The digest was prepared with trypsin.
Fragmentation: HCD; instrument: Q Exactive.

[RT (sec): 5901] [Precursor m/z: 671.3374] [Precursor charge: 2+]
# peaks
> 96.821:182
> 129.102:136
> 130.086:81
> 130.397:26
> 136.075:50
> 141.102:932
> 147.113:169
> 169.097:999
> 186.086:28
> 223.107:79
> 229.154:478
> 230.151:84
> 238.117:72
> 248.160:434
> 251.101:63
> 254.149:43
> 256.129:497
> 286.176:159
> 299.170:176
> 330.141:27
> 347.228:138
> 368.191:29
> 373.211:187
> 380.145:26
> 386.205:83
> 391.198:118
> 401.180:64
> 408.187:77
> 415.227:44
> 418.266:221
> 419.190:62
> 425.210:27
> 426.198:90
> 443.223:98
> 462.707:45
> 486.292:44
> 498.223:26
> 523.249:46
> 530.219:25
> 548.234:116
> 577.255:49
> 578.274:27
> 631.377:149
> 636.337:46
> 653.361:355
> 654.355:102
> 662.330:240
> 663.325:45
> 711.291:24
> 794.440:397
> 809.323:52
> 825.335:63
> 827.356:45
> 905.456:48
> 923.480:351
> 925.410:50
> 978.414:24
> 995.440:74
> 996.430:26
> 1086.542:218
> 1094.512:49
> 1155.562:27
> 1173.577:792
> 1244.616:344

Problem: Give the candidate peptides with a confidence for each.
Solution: PASYEYNVAVTK (prob. 99%)

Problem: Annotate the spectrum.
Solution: y1-H2O at 129.102, y1-NH3 at 130.086, imm(Y) at 136.075, a2 at 141.102, y1 at 147.113, b2 at 169.097, int. SY-CO at 223.107, y2-H2O at 230.151, b3-H2O at 238.117, y2 at 248.160, int. SY at 251.101, b3 at 256.129, y3 at 347.228, int. SYE at 380.145, a4 at 391.198, b4-H2O at 401.180, y4 at 418.266, b4 at 419.190, b5-H2O at 530.219, b5 at 548.234, y6 at 631.377, prec-H2O++ at 662.330, b6 at 711.291, y7 at 794.440, b7 at 825.335, y8 at 923.480, b9-NH3 at 978.414, b9 at 995.440, y9 at 1086.542, b10 at 1094.512, y10-H2O at 1155.562, y10 at 1173.577, y11 at 1244.616

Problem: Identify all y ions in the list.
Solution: y1, y2, y3, y4, y6, y7, y8, y9, y10 and y11.

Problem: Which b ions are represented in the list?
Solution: b2, b3, b4, b5, b6, b7, b9 and b10.

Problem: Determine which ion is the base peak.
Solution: m/z 169.097 is assigned as b2, that is, the first 2 residues (PA), charge 1+.